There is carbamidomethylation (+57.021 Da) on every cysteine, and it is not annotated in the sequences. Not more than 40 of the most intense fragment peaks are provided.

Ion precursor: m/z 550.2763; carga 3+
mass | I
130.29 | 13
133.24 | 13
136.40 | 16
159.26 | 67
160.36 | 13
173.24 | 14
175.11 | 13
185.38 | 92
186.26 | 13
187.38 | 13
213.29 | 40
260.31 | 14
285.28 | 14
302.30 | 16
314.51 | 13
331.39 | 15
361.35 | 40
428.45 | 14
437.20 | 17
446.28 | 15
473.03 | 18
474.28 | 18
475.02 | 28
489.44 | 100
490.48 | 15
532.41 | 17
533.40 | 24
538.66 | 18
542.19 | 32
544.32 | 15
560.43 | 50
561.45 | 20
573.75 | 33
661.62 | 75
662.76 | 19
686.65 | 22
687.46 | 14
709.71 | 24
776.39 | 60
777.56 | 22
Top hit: LVTMQIWDTAGQER picked at isotope +1 (confidence 85%)
Species: Mus musculus; Precursor neutral mass: 1647.807 Da (M+1 peak); Residues whose order the peaks leave open: L1-V2, M4-Q5, G11-E13
Annotation:
159.26	W immonium
175.11	y1
185.38	a2
213.29	b2
314.51	b3
331.39	y6 2+
437.20	b7 2+
489.44	y4
490.48	y4 isotope
538.66	y9 2+
544.32	precursor-H2O 3+
560.43	y5
561.45	y5 isotope
661.62	y6
662.76	y6 isotope
686.65	b6
776.39	y7
777.56	y7 isotope

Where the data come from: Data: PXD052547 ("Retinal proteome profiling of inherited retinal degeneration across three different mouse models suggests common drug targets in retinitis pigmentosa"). Source species: Mus musculus. Sample conditions: material: retina; genotype: RhoP23H/WT heterozygous; health: retinitis pigmentosa model (autosomal dominant). Proteins were subjected to digestion with trypsin. Fragment spectra were generated by HCD and measured on Orbitrap Fusion Lumos. Fragment tolerance: 0.5 m/z.